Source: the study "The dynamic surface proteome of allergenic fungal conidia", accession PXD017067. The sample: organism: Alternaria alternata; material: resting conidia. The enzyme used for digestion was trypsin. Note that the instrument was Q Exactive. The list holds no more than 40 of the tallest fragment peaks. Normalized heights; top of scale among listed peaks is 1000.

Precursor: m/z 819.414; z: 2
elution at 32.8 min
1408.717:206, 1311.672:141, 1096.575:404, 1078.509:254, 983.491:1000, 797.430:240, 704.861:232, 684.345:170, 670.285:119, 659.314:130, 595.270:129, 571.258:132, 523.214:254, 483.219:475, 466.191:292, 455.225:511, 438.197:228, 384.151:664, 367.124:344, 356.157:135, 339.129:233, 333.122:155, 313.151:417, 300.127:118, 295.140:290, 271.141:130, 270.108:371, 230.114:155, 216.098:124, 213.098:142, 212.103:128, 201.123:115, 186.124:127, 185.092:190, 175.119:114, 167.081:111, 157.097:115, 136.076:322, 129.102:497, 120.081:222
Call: GATPSQIGEILRDSHG
Posterior probability: 99%
Could also be: none found
Modifications: none; Molecular formula: C68H112N22O25; Theoretical neutral mass: 1636.8169 Da; Share of listed intensity explained: 42%; Observed mass: 1636.813 Da; Cleavage: one end was not made by the enzyme; Residues the ladder does not order: G1-T3, S5-Q6, G8-E9, R12-D13, H15-G16
Fragment matches: y9 at 983.491; y8-NH3^2 at 455.225; internal PSQ at 313.151; y10 at 1096.575; internal PSQ-H2O at 295.140; y7 at 797.430; y13^2 at 704.861; y13 at 1408.717; y6 at 684.345; b3 at 230.114; y2 at 213.098; y12 at 1311.672; y5 at 571.258; b3-H2O at 212.103; y3 at 300.127